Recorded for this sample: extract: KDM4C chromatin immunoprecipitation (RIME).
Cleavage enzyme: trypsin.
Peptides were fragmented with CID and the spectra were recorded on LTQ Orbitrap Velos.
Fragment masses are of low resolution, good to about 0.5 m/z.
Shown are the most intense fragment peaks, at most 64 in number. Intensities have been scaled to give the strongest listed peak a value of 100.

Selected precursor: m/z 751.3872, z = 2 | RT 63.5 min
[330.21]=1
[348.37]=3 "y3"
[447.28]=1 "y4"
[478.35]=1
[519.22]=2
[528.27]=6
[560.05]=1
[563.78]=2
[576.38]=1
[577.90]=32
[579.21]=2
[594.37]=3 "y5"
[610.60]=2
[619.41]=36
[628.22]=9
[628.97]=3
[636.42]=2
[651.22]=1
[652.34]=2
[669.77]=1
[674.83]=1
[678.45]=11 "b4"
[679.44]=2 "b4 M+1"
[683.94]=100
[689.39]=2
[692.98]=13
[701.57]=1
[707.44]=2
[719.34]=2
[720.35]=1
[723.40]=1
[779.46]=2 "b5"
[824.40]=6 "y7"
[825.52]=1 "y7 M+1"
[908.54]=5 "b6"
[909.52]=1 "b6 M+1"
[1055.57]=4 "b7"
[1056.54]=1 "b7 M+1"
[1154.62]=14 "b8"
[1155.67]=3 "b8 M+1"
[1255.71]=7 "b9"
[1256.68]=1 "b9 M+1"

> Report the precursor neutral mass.
Applying (m/z − 1.00728) × 2 yields 1500.760 Da.

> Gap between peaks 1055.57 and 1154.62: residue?
The step is 99.05; valine (V) has residue mass 99.07 and matches it.

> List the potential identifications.
[+229.1629]-TFTVTEM[+15.9949]VTEV (99%)